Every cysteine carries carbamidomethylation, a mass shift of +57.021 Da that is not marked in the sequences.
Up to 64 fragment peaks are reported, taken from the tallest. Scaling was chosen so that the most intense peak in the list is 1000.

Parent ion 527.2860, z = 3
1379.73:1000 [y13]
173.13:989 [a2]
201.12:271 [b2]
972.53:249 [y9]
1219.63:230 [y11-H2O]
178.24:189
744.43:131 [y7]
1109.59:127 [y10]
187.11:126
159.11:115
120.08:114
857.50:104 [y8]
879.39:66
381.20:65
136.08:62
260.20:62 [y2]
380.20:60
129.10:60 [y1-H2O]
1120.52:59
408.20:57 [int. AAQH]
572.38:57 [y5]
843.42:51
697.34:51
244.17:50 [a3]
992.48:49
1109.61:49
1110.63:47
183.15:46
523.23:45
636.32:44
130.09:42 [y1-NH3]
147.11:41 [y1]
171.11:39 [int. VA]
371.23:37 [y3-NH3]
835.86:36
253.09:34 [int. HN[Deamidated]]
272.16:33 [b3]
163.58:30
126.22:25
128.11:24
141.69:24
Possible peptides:
#1 TVAAQHN[Deamidated]LGDALQLK (prob. 99%)
Calculated monoisotopic mass: 1578.8366 Da
Intensity explained: 72%
Bonds covered: 9 of 14
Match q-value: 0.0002
Precursor neutral mass: 1578.836 Da

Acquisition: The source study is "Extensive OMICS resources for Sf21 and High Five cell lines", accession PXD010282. Species listed for the study: Spodoptera frugiperda and Trichoplusia ni. Recorded for this sample: strain: High Five; material: cells; extract: tryptic peptides, high pH reversed-phase prefractionated; method: MaxQuant Andromeda peak list, HCD FTMS. Digestion was done with trypsin. Peaks come from MaxQuant's processed lists, in which most multiply charged fragments are given as 1+.